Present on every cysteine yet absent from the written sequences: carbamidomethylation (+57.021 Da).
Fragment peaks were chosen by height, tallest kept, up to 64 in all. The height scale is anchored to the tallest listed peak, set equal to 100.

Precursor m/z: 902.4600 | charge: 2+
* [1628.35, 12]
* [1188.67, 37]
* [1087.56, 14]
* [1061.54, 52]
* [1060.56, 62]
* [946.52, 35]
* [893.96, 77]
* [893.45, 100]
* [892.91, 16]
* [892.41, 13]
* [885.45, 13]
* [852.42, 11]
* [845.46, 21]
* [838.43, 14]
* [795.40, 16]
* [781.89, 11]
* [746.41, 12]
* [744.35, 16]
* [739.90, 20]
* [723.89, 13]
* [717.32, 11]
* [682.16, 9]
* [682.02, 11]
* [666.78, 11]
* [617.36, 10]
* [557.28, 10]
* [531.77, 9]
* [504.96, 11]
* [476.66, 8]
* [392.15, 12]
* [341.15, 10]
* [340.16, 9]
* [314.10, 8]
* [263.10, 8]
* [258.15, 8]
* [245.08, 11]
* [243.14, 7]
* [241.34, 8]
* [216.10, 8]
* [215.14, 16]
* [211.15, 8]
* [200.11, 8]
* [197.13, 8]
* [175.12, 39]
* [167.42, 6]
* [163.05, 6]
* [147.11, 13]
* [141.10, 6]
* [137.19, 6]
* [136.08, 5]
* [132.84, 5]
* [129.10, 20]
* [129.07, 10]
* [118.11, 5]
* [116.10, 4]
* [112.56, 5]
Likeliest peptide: ELDEEKNTVELLTDR (99%)
Chemical formula: C75H126N20O31; Calculated monoisotopic mass: 1802.8898 Da; Error: +8.7 ppm; Explained intensity: 44%; Bond coverage: 9 of 14; Taxon: Homo sapiens; Precursor neutral mass: 1802.905 Da; Order not fixed by the main ion series: E1-L2, L11-D14
Annotation: 175.12 [y1], 215.14 [a2], 216.10 [int NT], 243.14 [b2], 245.08 [int DE], 258.15 [int EK], 340.16 [b3-H2O], 617.36 [y5], 723.89 [y12++], 744.35 [b6], 746.41 [y6], 845.46 [y7], 893.45 [precursor-H2O++], 946.52 [y8], 1060.56 [y9], 1188.67 [y10]

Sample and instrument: Species sampled: Homo sapiens. Fragmentation type: HCD.